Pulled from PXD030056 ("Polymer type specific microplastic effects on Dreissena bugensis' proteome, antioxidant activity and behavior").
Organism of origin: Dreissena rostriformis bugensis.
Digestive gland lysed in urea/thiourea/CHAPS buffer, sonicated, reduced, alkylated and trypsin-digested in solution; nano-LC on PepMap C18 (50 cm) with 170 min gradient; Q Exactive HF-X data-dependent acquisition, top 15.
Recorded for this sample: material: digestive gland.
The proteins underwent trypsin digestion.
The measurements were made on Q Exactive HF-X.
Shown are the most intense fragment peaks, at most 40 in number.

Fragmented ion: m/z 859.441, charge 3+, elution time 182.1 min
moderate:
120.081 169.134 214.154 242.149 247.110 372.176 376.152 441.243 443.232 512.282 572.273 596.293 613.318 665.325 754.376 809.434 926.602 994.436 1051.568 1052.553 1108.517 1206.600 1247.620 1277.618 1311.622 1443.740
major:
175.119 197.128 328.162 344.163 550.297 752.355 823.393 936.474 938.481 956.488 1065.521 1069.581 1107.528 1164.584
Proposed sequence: QLLEELTELPVM[Oxidation]VELASDFLDR (prob. 99%)
Chemical formula: C114H186N26O39S; Intensity explained: 83%; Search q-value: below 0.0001; Protein: glutamine--fructose-6-phosphate transaminase (isomerizing) (DPMN_029945, A0A9D4RHL1); Location: 369-390; Order not fixed by the main ion series: Q1-L2, L3-E5, L6-E8, P10-V11, F19-D21
What each peak is: 120.08 imm. F, 169.13 int. PV-CO, 175.12 y1, 197.13 int. PV, 214.15 a2, 242.15 b2, 247.11 int. VM[Oxidation], 344.16 int. PVM[Oxidation], 372.18 int. LEE, 376.15 int. M[Oxidation]VE, 443.23 int. PVM[Oxidation]V, 550.30 y4, 572.27 int. PVM[Oxidation]VE, 596.29 b5-NH3, 613.32 b5, 665.33 y5, 752.36 y6, 754.38 y13^2, 809.43 b7-H2O, 823.39 y7, 936.47 y8, 938.48 b8-H2O, 956.49 b8, 1051.57 b9-H2O, 1052.55 b9-NH3, 1065.52 y9, 1069.58 b9, 1164.58 y10, 1247.62 y11-CH4SO, 1311.62 y11, 1443.74 y13-CH4SO